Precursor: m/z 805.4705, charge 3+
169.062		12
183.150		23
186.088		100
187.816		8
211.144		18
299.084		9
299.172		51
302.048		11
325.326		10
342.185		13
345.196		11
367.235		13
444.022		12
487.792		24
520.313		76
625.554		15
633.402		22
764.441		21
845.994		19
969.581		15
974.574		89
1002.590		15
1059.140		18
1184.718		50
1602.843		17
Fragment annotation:
520.313,y4
633.402,y5 +L
764.441,y6 +M
974.574,y8 +PI
487.792,y8++
1184.718,y10 +PL
186.088,b2 +AN
299.172,b3 +L
169.062,b2-NH3
183.150,PL-CO internal
211.144,PL internal
342.185,PIM internal
Top hit: ANLLEIAPHLSAPLPIMLPLYK, fairly confident, 90%
Mods: none | Molecular formula: C115H188N26O28S | Calculated monoisotopic mass: 2413.3807 Da | Precursor error: +3.7 ppm | Intensity explained: 74% | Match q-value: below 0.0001 | Protein match: Glycerol-3-phosphate dehydrogenase, mitochondrial (Gpd2, Q64521) | Location: 145-166 | Species: Mus musculus | Order taken from the database: A1-N2, L4-A12, P13-L14, P15-I16, P19-K22

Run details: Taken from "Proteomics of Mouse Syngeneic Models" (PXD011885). Organism of origin: Mus musculus. Sample conditions: strain: A20; tumor type: B cell lymphoma; extract: membrane-enriched fraction. Digestion: trypsin. Mass spectrometer Q Exactive, fragmentation HCD.